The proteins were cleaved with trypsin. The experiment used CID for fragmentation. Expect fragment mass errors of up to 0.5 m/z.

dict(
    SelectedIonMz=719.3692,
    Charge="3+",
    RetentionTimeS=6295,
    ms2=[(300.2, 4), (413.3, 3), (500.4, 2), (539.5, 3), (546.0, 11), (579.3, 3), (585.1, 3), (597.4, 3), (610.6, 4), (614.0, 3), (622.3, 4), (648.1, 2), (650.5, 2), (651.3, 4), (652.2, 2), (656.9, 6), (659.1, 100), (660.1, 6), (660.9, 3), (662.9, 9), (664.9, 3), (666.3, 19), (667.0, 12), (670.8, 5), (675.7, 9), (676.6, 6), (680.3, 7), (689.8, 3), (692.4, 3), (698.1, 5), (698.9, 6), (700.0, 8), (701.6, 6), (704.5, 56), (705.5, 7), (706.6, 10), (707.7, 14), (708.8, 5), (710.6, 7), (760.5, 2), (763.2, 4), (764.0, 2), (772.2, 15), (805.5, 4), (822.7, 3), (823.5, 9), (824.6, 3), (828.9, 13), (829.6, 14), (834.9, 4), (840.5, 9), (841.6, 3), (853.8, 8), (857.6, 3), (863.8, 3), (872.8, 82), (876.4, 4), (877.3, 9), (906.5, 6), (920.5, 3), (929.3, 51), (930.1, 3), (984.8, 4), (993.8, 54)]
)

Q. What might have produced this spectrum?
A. GIEISNLLPEQRMQERGW (99%)

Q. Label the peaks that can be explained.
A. 300.2: b3, 413.3: b4, 500.4: b5, 546.0: y8^2, 659.1: y10^2, 662.9: y16^3, 667.0: b12-H2O^2, 772.2: y12^2, 805.5: b14^2, 823.5: b8-NH3, 824.6: b8-NH3+i, 828.9: y13^2, 840.5: b8, 841.6: b8+i, 872.8: y14^2, 929.3: y15^2, 993.8: y16^2